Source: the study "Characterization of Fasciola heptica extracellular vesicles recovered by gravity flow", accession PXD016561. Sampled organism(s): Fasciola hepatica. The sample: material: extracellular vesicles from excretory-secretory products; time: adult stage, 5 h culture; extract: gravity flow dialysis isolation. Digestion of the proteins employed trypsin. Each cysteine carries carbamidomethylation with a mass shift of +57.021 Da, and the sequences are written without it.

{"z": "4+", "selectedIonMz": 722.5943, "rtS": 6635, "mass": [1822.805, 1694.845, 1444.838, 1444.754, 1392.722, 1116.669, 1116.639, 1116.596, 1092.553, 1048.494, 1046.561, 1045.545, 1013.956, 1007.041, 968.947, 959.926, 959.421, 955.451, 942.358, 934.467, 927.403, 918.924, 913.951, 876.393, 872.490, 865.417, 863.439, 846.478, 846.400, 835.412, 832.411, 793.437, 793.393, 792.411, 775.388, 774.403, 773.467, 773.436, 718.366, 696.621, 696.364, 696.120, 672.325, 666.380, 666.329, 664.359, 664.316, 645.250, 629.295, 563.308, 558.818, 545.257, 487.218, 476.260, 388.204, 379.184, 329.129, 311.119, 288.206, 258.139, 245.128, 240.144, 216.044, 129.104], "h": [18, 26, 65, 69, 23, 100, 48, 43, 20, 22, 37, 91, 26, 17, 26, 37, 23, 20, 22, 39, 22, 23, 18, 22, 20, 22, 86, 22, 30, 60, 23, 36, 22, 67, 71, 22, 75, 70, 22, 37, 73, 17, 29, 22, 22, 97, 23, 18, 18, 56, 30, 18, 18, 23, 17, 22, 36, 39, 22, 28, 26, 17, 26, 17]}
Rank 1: EKLCYVALDFDHEMTTAAQTSSLEK (prob. 90%)
Chemical formula: C124H195N31O44S2
Error: +2.3 ppm
Matched intensity: 24%
Bonds covered: 8 of 24
From protein: Cytoplasmic type actin 1 (D915_007443, A0A4E0QZ96)
Location: 434-458
Fragment annotation: 129.104 y1-H2O+, 563.308 y5+, 664.359 y6+, 774.403 y7-H2O+, 775.388 b6-H2O+, 792.411 y7+, 793.393 b6+, 863.439 y8+, 876.393 b14++, 934.467 y9+, 1048.494 b18++, 1092.553 b9+